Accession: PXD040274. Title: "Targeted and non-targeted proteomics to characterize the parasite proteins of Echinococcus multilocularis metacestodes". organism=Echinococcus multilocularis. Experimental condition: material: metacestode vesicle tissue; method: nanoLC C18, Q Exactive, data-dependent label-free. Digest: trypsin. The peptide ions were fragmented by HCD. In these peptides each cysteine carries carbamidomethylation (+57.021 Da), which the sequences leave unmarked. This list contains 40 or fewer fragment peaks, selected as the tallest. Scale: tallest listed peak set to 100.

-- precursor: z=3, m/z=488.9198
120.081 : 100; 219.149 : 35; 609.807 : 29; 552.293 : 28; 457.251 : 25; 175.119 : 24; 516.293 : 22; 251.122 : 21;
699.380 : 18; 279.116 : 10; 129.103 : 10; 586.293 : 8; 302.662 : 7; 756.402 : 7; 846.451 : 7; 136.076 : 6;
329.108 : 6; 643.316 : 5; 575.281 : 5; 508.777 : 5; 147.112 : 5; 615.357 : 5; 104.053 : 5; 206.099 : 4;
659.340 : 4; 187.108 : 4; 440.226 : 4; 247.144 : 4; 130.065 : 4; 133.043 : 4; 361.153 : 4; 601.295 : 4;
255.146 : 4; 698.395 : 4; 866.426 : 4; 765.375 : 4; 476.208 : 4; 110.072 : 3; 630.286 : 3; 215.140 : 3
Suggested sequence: FVDSGSVIEEARR
Confidence in the match: fairly confident
Modified residues: none
Elemental formula: C62H101N19O22
Theoretical neutral mass: 1463.7369 Da
Precursor mass error: +0.5 ppm
Share of listed intensity explained: 54%
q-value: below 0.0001
Source protein: Pyruvate kinase (EmuJ_001035200, A0A068YH36)
Neutral mass: 1463.738 Da
Ion assignments: imm(F) = 120.08; y1 = 175.12; int(SV) = 187.11; a2 = 219.15; b2 = 247.14; y9²⁺ = 508.78; y10²⁺ = 552.29; y11-NH3²⁺ = 601.30; y11²⁺ = 609.81; y5-NH3 = 643.32; y12²⁺ = 659.34; y6-NH3 = 756.40